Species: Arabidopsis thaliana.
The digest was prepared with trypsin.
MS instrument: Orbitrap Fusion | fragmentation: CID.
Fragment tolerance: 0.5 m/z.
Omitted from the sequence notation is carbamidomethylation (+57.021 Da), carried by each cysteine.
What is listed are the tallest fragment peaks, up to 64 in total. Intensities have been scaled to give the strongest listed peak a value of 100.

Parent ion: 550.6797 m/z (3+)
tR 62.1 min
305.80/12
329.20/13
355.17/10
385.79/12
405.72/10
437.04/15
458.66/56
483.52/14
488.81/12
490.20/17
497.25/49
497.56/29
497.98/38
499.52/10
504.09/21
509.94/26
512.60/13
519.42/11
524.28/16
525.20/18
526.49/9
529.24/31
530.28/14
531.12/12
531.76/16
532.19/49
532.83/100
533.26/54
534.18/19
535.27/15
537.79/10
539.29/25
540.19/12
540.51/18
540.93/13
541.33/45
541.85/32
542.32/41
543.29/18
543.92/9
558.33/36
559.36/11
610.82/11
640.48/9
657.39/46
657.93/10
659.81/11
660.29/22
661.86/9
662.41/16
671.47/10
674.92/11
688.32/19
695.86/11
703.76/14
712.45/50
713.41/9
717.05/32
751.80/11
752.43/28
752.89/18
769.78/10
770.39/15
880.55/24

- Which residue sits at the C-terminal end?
  The residue is lysine (K).

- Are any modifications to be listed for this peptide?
  Negative.

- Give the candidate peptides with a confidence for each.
  LLKIPADELVQVIAK
Assignment confidence: 0.99

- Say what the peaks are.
  y5 558.33
y6 657.39
y7 770.39
y7++ 385.79
y13++ 712.45
b3 355.17
b8 880.55
b9++ 497.25
b11++ 610.82
b12++ 660.29
b13++ 717.05
b14++ 752.43
y5 isotope 559.36

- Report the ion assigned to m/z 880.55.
  You are looking at b8 at m/z 880.55, which corresponds to the first 8 residues (LLKIPADE), charge 1+.

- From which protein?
  Polyadenylate-binding protein-interacting protein 3 (CID3, Q8L793), residues 115 to 129; number of other genes with the same peptide: 2.